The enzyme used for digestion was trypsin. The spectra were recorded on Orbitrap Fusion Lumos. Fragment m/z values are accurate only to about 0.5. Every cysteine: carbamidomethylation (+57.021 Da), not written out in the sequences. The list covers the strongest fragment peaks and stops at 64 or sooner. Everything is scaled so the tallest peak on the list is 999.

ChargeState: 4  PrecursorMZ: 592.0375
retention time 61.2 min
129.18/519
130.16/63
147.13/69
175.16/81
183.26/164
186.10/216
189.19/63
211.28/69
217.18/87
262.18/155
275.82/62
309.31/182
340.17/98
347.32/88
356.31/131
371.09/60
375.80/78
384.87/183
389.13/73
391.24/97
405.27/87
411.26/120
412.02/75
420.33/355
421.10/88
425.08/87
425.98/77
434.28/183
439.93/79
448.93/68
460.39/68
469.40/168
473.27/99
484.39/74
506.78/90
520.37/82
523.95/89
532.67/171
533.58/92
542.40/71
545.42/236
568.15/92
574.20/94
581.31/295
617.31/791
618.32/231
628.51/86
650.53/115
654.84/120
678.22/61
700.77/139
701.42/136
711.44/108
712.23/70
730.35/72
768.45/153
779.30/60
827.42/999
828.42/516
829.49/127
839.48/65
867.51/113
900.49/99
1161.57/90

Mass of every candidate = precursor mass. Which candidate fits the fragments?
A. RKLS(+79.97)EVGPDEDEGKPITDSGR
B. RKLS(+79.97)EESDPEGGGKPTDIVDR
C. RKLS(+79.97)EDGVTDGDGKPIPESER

Answer: C
Series b and y, matched ions: 9 for A, 10 for B and 19 for C.

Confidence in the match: very strong
Labelled peaks: {"y7": 827.42, "y5": 617.31, "a1": 129.18, "y7 isotope": 828.42, "y5 isotope": 618.32, "b7-H3PO4++": 384.87, "y5++": 309.31, "b7-H3PO4": 768.45, "y13++": 700.77, "b6-H3PO4++": 356.31, "y12++": 650.53, "b8-H3PO4": 867.51, "b6-H3PO4": 711.44, "y3": 391.24, "y9++": 506.78, "b6++": 405.27, "b12-H3PO4++": 628.51, "y4": 520.37, "y1": 175.16, "y6": 730.35, "b10-H3PO4++": 542.40, "y15++": 779.30}